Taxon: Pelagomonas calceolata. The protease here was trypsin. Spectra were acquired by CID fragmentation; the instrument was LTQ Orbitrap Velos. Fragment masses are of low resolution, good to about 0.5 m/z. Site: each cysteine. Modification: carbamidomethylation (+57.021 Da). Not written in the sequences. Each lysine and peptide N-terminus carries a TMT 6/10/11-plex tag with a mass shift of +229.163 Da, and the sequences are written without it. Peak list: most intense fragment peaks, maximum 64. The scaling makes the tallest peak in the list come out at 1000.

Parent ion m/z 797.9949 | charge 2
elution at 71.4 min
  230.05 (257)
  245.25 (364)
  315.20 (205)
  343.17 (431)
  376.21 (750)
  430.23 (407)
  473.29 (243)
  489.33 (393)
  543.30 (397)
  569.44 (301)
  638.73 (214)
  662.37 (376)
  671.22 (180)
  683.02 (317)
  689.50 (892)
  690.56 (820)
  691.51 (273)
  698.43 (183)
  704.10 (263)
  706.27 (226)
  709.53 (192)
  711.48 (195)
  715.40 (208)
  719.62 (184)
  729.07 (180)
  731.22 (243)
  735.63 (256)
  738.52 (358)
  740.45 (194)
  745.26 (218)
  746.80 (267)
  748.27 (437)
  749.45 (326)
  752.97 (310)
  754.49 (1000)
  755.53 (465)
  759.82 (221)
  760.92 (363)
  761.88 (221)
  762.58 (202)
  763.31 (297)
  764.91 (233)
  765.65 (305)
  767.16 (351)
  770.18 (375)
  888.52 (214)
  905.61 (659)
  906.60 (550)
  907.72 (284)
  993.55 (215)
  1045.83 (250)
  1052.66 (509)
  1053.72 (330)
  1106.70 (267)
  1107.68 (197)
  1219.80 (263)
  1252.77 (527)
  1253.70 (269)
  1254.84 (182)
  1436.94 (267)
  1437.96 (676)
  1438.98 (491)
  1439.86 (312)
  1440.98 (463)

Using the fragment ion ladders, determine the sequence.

Taking the precursor at m/z 797.9949 with its charge of 2+, we get a neutral mass of 1593.975 Da.

With water plus a proton (19.018) as the starting point, the y ladder from the C-terminus reads:
y1 376.21: +357.19 = K(+229.16)
y2 489.33: +113.12 = L/I
y4 689.50: +200.17 = a gap consistent with A + E, or L/I + S, or T + V
y6 905.61: +216.11 = a gap consistent with D + T, or E + S
y7 1052.66: +147.05 = F
y9 1252.77: +200.11 = a gap consistent with A + E, or L/I + S, or T + V
Intact peptide (MH+) less the final y ion: 342.21 = L/I with the terminal +229.16

b ladder, starting at 1.007 for a proton, read from the N-terminus:
b1 343.17: +342.16 = L/I with the terminal +229.16
b2 430.23: +87.06 = S
b3 543.30: +113.07 = L/I
b? 993.55: +450.25 = an unassigned stretch
b? 1106.70: +113.15 = L/I
b? 1219.80: +113.10 = L/I
Delta (MH+ - H2O - last b): 357.17 = K(+229.16)

From b 993.55, y 689.50 and the neutral mass: 87.06 = S

Putting the steps together: LSLF[gap 216.11]SLLK. This is not a full sequence. Each L may be isoleucine.

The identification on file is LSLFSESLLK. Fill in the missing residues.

216.11: SE, 216.075 by calculation
Total: 1593.975 Da calculated, 1593.975 Da from the precursor.

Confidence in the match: confident
Fragment matches: 315.20 is a1; 343.17 is b1; 376.21 is y1; 430.23 is b2; 489.33 is y2; 543.30 is b3; 689.50 is y4; 888.52 is b6-H2O or y6-NH3; 905.61 is y6; 993.55 is b7; 1052.66 is y7; 1053.72 is y7 M+1; 1106.70 is b8; 1107.68 is b8 M+1; 1219.80 is b9; 1252.77 is y9; 1253.70 is y9 M+1